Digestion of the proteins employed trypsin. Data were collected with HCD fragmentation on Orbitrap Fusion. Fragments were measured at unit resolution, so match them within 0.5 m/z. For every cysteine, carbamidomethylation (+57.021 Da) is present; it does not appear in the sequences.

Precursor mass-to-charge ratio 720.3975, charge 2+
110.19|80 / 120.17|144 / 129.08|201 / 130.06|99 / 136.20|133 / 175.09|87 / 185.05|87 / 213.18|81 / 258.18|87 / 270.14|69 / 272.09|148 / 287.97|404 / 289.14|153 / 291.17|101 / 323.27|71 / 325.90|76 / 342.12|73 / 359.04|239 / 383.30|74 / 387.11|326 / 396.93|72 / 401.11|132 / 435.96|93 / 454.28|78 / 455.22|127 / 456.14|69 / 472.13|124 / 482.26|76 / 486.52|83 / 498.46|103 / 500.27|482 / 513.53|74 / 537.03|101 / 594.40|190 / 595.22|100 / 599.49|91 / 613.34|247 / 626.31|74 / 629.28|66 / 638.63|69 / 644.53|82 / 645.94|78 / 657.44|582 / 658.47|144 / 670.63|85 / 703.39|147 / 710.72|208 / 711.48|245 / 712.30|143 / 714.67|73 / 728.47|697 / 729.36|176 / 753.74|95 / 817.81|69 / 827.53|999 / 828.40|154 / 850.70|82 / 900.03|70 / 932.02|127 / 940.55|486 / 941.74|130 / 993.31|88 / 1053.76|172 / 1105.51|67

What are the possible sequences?
DGDVLIVAPNASIR
Probability: 95%

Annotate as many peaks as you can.
175.09: y1, 657.44: y6, 728.47: y7, 827.53: y8, 940.55: y9, 1053.76: y10, 387.11: b4, 500.27: b5, 613.34: b6, 482.26: b5-18, 359.04: a4, 472.13: a5, 287.97: b3 or y2, 658.47: y6 iso1, 729.36: y7 iso1, 828.40: y8 iso1, 941.74: y9 iso1

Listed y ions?
y1, y6, y7, y8, y9 and y10.

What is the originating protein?
DNA-binding protein (BK022_08630, A0A1S1P7D0), residues 140 to 153.